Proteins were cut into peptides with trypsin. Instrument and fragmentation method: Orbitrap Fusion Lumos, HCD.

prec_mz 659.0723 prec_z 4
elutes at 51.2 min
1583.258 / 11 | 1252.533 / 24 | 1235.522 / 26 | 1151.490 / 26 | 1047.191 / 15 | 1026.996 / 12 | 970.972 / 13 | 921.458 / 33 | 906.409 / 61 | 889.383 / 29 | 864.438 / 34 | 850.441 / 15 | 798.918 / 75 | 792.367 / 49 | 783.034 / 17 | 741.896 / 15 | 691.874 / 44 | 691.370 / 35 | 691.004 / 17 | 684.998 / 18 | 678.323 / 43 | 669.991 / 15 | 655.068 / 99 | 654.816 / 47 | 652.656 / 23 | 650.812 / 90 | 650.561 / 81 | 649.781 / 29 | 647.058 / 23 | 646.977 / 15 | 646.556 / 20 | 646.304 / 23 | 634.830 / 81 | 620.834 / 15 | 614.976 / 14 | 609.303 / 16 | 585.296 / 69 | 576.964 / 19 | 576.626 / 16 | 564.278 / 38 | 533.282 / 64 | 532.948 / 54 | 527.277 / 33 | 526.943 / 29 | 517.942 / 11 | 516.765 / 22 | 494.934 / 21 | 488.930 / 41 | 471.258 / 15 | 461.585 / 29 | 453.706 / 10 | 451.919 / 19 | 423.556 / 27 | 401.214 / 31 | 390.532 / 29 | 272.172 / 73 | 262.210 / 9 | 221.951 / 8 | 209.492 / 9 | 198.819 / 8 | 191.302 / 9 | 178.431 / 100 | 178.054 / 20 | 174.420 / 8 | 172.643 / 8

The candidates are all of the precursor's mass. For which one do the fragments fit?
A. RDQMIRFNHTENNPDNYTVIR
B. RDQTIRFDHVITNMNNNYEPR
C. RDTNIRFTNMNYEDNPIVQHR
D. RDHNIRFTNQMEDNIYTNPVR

Answer: B

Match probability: 0.99
Ion assignments: 272.172 -> y2 | 390.532 -> b9^3 | 401.214 -> y3 | 423.556 -> b10^3 | 453.706 -> y7^2 | 494.934 -> b12^3 | 516.765 -> b8^2 | 532.948 -> b13^3 | 533.282 -> b13^3 iso1 | 564.278 -> y4 | 576.626 -> b14^3 | 576.964 -> b14^3 iso1 | 585.296 -> b9^2 | 634.830 -> b10^2 | 652.656 -> b16^3 | 654.816 -> p-NH3^4 | 655.068 -> p-NH3^4 iso1 | 678.323 -> y5 | 691.370 -> b11^2 | 691.874 -> b11^2 iso1 | 741.896 -> b12^2 | 792.367 -> y6 | 798.918 -> b13^2 | 864.438 -> b14^2 | 889.383 -> y7-NH3 | 906.409 -> y7 | 921.458 -> b15^2 | 1026.996 -> b17-NH3^2 | 1151.490 -> y9 | 1235.522 -> y10-NH3 | 1252.533 -> y10